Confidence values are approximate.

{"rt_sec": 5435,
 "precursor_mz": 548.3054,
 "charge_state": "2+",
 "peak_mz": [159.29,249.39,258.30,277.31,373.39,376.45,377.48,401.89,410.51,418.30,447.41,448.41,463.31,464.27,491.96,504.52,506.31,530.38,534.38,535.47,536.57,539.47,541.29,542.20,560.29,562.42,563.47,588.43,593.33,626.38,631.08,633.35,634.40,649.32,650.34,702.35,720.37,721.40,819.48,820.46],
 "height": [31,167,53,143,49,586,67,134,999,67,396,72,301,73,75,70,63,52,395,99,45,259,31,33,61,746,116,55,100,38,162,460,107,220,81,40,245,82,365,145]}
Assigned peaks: imm W at 159.29; b2+ at 277.31; y1+ at 376.45; y1+ isotope at 377.48; y5++ at 410.51; y2+ at 447.41; y2+ isotope at 448.41; b3+ at 463.31; b3+ isotope at 464.27; y6++ at 491.96; a4+ at 506.31; b4+ at 534.38; b4+ isotope at 535.47; parent-H2O++ at 539.47; y3+ at 562.42; y3+ isotope at 563.47; y4+ at 633.35; y4+ isotope at 634.40; b5+ at 649.32; b5+ isotope at 650.34; b6-H2O+ at 702.35; b6+ at 720.37; b6+ isotope at 721.40; y5+ at 819.48; y5+ isotope at 820.46
Candidate: LYWADAK[TMT6plex] (99%)
Elemental formula: C50[13C]4H79N10[15N]O13
Calculated mass: 1094.5963 Da
Mass error: -0.1 ppm
Matched intensity: 85%
Bond coverage: 6 of 6
Order taken from the database: none

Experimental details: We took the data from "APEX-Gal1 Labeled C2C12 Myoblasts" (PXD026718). This sample is of Mus musculus origin. Sample details: strain: C2C12; material: myoblast cells; treatment: APEX-galectin-1 proximity labeling; extract: streptavidin enrichment of biotinylated proteins. The protease used was trypsin. Setup: Orbitrap Fusion, CID. The fragment scans are low resolution (about ±0.5 m/z).